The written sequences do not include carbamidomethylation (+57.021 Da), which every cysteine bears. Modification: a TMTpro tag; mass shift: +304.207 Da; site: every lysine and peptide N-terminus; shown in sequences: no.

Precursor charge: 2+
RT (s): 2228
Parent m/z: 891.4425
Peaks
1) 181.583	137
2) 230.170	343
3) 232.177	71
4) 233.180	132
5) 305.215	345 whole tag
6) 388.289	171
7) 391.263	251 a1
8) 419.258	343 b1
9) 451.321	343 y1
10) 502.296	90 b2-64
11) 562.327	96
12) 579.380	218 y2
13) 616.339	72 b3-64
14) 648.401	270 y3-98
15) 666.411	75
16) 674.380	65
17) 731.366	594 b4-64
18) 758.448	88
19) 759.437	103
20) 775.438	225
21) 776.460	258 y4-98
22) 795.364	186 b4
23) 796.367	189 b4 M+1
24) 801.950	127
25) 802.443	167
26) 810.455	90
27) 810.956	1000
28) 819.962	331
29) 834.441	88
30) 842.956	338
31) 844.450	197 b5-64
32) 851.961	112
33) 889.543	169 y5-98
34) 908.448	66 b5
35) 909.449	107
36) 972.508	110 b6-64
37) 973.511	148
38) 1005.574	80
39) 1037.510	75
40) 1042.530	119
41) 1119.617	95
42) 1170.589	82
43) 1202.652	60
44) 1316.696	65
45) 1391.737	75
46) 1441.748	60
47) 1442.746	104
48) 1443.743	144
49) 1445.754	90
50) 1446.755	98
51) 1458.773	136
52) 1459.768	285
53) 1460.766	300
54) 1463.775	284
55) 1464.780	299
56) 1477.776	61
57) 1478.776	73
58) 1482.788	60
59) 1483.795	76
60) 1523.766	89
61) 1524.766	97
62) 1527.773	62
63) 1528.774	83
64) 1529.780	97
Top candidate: NM(ox)NDIQS(ph)QK
Confidence: 0.99
Other possibilities: none found
Modified residues: oxidation on M2 and phosphorylation on S7
Share of listed intensity explained: 34%
Backbone bonds with an ion: 5 of 8
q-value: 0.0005
Source protein: Oocyst rupture protein 2, putative (PF3D7_1439500, Q8IL74)
Taxon: Plasmodium falciparum

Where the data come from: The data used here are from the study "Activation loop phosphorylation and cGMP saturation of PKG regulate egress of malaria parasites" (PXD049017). The origin of the sample is Plasmodium falciparum 3D7. The study examines how stimulation loop phosphorylation (T695) and cGMP binding regulate the Plasmodium falciparum cGMP-dependent protein kinase PKG during egress. Schizonts from a PKG-GFP control line and rapamycin-treated T695A and T695E mutant lines were synchronised with compound 2, released for 15 minutes, and profiled by TMTpro 18-plex phosphoproteomics. All conditions are mixed in each run. The proteins had been digested by trypsin. Spectra were recorded on Orbitrap Eclipse using HCD fragmentation.